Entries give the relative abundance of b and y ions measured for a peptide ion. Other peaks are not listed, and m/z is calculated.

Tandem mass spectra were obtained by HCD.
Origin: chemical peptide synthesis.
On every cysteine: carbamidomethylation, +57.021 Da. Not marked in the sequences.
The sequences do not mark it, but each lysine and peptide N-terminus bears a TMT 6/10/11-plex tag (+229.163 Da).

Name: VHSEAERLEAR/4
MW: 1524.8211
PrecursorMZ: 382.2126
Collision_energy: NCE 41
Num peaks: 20
175.119 52 y1
233.652 19 b2^2+
246.156 39 y2
277.168 9 b3^2+
322.696 13 y5^2+
329.239 100 b1
341.690 6 b4^2+
375.199 23 y3
377.208 4 b5^2+
387.217 4 y6^2+
422.735 22 y7^2+
441.730 1 b6^2+
466.298 16 b2
487.257 7 y8^2+
488.283 30 y4
530.773 16 y9^2+
553.330 3 b3
599.302 10 y10^2+
682.372 4 b4
753.409 1 b5

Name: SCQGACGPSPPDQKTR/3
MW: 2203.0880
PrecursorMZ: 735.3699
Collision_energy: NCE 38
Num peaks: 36
175.119 37 y1
276.167 10 y2
317.202 25 b1
381.245 100 y4^2+
438.759 6 y5^2+
477.233 31 b2
487.285 17 y6^2+
535.811 89 y7^2+
579.327 7 y8^2+
605.291 32 b3
627.854 15 y9^2+
633.424 6 y3
656.365 18 y10^2+
662.313 75 b4
733.350 92 b5
736.380 11 y11^2+
761.483 65 y4
771.898 7 y12^2+
800.409 12 y13^2+
864.438 5 y14^2+
876.510 15 y5
893.381 62 b6
950.402 92 b7
964.972 3 b14^2+
973.563 58 y6
1015.495 16 b15^2+
1047.455 5 b8
1070.616 77 y7
1134.487 46 b9
1157.648 24 y8
1254.700 22 y9
1311.722 21 y10
1443.619 21 b12
1471.752 17 y11
1542.790 5 y12
1599.811 8 y13

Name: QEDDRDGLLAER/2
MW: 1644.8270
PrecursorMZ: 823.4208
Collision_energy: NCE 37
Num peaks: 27
175.119 97 y1
304.162 7 y2
358.229 21 b1
375.199 9 y3
465.262 22 y8^2+
487.271 21 b2
488.283 9 y4
494.730 11 b6^2+
522.775 33 y9^2+
579.783 5 b8^2+
580.289 10 y10^2+
602.298 55 b3
636.325 10 b9^2+
644.810 5 y11^2+
658.388 100 y6
671.844 10 b10^2+
717.325 54 b4
736.365 27 b11^2+
773.415 29 y7
873.426 8 b5
929.516 17 y8
988.453 37 b6
1044.543 11 y9
1158.559 4 b8
1159.570 3 y10
1342.680 4 b10
1471.723 25 b11

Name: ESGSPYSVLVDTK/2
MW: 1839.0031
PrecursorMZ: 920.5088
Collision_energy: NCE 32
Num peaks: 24
359.213 26 b1
376.276 21 y1
446.245 13 b2
477.323 100 y2
503.266 13 b3
590.298 51 b4
592.350 31 y3
687.351 1 b5
691.419 20 y4
804.503 27 y5
850.414 14 b6
903.571 9 y6
937.446 21 b7
990.603 14 y7
1036.515 24 b8
1149.599 24 b9
1153.667 4 y8
1248.667 13 b10
1250.719 30 y9
1337.751 4 y10
1363.694 44 b11
1394.773 5 y11
1464.742 4 b12
1481.805 10 y12

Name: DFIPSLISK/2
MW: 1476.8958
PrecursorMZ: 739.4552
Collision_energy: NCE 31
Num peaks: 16
345.197 15 b1
376.276 8 y1
437.284 1 y6^2+
463.308 15 y2
492.266 34 b2
576.392 8 y3
605.350 72 b3
702.402 2 b4
776.508 4 y5
789.434 3 b5
873.561 100 y6
902.518 6 b6
986.645 8 y7
1015.603 7 b7
1102.635 3 b8
1133.713 9 y8

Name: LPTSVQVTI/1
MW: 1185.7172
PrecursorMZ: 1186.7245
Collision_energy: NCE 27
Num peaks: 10
343.254 59 b1
440.307 3 b2
460.277 4 y4
541.355 13 b3
628.387 26 b4
727.455 61 b5
844.477 61 y8
855.514 76 b6
954.582 100 b7
1055.630 42 b8

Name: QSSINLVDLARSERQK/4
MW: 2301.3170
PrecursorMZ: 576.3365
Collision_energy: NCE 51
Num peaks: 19
330.721 7 y3^2+
358.229 55 b1
376.276 25 y1
406.249 5 y8^3+
438.759 4 y5^2+
445.261 54 b2
532.293 100 b3
552.328 1 y7^2+
608.870 7 y8^2+
645.377 28 b4
660.435 2 y3
666.383 2 y9^2+
759.420 36 b5
772.460 3 y11^2+
872.504 3 b6
876.510 2 y5
971.572 1 b7
1086.599 2 b8
1199.683 1 b9

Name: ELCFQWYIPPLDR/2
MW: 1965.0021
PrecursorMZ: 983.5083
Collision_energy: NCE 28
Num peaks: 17
175.119 44 y1
290.146 4 y2
359.213 23 b1
472.297 14 b2
500.283 6 y4
597.336 100 y5
632.328 10 b3
710.420 9 y6
779.396 8 b4
873.483 14 y7
907.455 14 b5
1059.562 6 y8
1093.534 7 b6
1256.597 15 b7
1334.689 5 y10
1369.681 33 b8
1494.720 3 y11

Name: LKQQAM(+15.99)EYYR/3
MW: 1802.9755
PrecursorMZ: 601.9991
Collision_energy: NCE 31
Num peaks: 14
175.119 88 y1
343.254 25 b1
350.760 50 b2^2+
414.789 50 b3^2+
478.818 75 b4^2+
501.246 62 y3
514.337 62 b5^2+
587.855 25 b6^2+
630.288 12 y4
652.376 100 b7^2+
731.372 25 y9^2+
733.908 75 b8^2+
815.439 38 b9^2+
848.361 12 y6

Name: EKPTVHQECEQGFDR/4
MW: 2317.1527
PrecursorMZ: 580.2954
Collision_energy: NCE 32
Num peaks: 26
175.119 35 y1
290.146 4 y2
384.238 17 b6^3+
426.924 54 b7^3+
437.214 6 y3
456.187 4 y7^2+
457.789 15 b4^2+
469.938 53 b8^3+
494.236 37 y4
507.323 89 b5^2+
523.282 26 b9^3+
566.296 27 b10^3+
575.853 100 b6^2+
584.738 5 y9^2+
608.982 16 b11^3+
622.294 29 y5
627.989 5 b12^3+
639.882 13 b7^2+
653.267 10 y10^2+
704.403 9 b8^2+
715.354 13 b14^3+
751.337 27 y6
911.368 43 y7
1013.640 7 b5
1040.410 33 y8
1168.469 8 y9